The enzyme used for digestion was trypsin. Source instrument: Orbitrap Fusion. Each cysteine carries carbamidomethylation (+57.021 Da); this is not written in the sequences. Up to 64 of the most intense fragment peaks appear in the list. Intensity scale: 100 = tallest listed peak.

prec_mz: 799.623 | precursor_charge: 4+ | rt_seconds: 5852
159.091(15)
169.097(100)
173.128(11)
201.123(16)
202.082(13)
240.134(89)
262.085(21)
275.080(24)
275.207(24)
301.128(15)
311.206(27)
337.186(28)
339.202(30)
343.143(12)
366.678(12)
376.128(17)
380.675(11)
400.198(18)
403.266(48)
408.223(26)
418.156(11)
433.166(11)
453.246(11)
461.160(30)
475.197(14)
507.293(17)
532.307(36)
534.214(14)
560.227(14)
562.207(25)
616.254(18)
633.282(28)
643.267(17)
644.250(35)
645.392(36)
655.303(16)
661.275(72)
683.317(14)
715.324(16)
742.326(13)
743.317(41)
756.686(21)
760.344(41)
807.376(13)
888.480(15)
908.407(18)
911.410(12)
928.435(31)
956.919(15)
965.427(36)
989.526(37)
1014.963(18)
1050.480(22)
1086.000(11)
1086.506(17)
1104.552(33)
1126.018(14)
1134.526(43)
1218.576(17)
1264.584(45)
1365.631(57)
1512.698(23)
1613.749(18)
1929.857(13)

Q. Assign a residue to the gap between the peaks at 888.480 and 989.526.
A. A gap of 101.046 fits threonine (T), residue mass 101.048.

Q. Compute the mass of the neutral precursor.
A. Evaluating 4 × (m/z − 1.00728) gives 3194.463 Da.

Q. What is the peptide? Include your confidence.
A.
- VTCNWVPAPAAVNSDTFTCDTQDIEGAKK [99%]

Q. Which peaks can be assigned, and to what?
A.
y2 +KK 275.207
y4 +GA 403.266
y5 +E 532.307
y6 +I 645.392
y8 +QD 888.480
y9 +T 989.526
y10 +D 1104.552
y11 +C 1264.584
y12 +T 1365.631
y12 2+ 683.317
y13 +F 1512.698
y14 +T 1613.749
y14 2+ 807.376
y16 2+ +SD 908.407
y17 +N 1929.857
y17 2+ 965.427
y18 2+ +V 1014.963
y19 2+ +A 1050.480
y20 2+ +A 1086.000
y21 2+ +P 1134.526
y21 3+ 756.686
y23 2+ +PA 1218.576
b2 +VT 201.123
b4 +CN 475.197
b5 +W 661.275
b6 +V 760.344
b8 +PA 928.435
y17-NH3 2+ 956.919
y21-NH3 2+ 1126.018
b3-H2O 343.143
b5-H2O 643.267
b5-NH3 644.250
b6-NH3 743.317
b8-NH3 911.410
a2 173.128
a5 633.282
internal-PA 169.097
internal-NS 202.082
internal-APA 240.134
internal-TC 262.085
internal-CN 275.080
internal-NW 301.128
internal-PAPA 337.186
internal-PAAV 339.202
internal-TCN 376.128
internal-NWV 400.198
internal-PAPAA 408.223
internal-NSDT 418.156
internal-PAAVN 453.246
internal-CNW 461.160
internal-PAPAAV 507.293
internal-CNWV 560.227
internal-TCNW 562.207
immonium W 159.091
y20 2+ iso1 1086.506